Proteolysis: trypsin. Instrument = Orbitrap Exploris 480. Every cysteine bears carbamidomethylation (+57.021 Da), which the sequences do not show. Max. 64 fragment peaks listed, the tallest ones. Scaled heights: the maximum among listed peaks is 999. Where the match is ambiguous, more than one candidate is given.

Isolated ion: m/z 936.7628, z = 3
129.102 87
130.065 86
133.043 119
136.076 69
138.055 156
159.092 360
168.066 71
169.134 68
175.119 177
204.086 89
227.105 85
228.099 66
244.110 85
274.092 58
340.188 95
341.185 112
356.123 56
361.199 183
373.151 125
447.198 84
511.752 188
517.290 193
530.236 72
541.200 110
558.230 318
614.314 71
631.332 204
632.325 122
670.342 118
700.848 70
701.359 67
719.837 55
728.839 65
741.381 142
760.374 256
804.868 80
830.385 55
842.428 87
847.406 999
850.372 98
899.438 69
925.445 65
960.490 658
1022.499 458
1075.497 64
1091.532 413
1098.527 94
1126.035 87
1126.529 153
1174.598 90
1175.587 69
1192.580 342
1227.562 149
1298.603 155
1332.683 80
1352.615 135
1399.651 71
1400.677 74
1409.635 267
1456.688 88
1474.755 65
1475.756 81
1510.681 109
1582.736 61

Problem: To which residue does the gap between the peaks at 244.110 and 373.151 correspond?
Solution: Difference 129.041, in line with glutamate (E) (residue mass 129.043).

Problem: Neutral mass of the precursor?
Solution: 2807.267 Da, found by subtracting 1.00728 from the m/z and multiplying the difference by 3.

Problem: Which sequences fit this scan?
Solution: WGEGQPDKSIEATGCTMLSENGVWR
Assignment confidence: confident, 99%

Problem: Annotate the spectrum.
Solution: {"C(cam) immonium": 133.043, "W immonium": 159.092, "y1": 175.119, "b2": 244.110, "int(PDK)": 341.185, "y2": 361.199, "b3": 373.151, "y4": 517.290, "a5": 530.236, "b5-NH3": 541.200, "b5": 558.230, "y5": 631.332, "int(PDKSIE)": 670.342, "b14-H2O++": 719.837, "b14++": 728.839, "y6": 760.374, "y7-NH3": 830.385, "y7": 847.406, "b16-H2O++": 850.372, "y8": 960.490, "y9": 1091.532, "b10": 1098.527, "y20++": 1126.035, "y20++ isotope": 1126.529, "y10": 1192.580, "b11": 1227.562, "b12": 1298.603, "y11": 1352.615, "b13": 1399.651, "y12": 1409.635, "y13": 1510.681}

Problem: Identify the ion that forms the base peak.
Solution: m/z 847.406 = y7; the last 7 residues (SENGVWR), charge 1+.

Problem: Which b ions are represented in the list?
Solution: b2, b3, b5, b10, b11, b12, b13 and b14.

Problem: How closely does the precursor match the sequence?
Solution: The mass error is +0.8 ppm, as the calculated m/z is 936.7620.